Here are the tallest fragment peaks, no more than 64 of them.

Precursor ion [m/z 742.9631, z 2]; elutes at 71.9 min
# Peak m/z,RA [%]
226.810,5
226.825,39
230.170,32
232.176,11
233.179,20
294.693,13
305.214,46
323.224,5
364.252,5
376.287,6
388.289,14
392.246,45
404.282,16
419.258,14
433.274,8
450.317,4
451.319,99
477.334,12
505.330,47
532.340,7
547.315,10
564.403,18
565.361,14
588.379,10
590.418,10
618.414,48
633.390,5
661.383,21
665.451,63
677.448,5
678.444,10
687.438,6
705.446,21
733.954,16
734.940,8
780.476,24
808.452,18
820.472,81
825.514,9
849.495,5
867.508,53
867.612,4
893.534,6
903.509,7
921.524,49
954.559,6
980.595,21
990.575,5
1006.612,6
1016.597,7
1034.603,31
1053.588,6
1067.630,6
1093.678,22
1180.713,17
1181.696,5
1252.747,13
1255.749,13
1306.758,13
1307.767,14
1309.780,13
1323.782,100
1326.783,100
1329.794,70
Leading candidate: [TMTpro]-SLLSDTLK[TMTpro]
Confidence: almost certain
Alternative assignments: none found
Modified residues: a TMTpro tag on the N-terminus and a TMTpro tag on K8
Calculated monoisotopic mass: 1483.9107 Da
Precursor error: +0.6 ppm
Intensity explained: 52%
Bond coverage: 7 of 7
Measured neutral mass: 1483.912 Da
Fragment matches: 451.319 = y1 +K[TMTpro]; 564.403 = y2 +L; 665.451 = y3 +T; 780.476 = y4 +D; 867.508 = y5 +S; 980.595 = y6 +L; 1093.678 = y7 +L; 392.246 = b1 +[TMTpro]-S; 505.330 = b2 +L; 618.414 = b3 +L; 705.446 = b4 +S; 820.472 = b5 +D; 921.524 = b6 +T; 1034.603 = b7 +L; 849.495 = y5-H2O; 687.438 = b4-H2O; 903.509 = b6-H2O; 1016.597 = b7-H2O; 364.252 = a1; 477.334 = a2; 590.418 = a3; 677.448 = a4; 1006.612 = a7; 733.954 = p-H2O(2+); 305.214 = whole tag

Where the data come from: The digestion used trypsin. Instrument of acquisition: Orbitrap Fusion Lumos.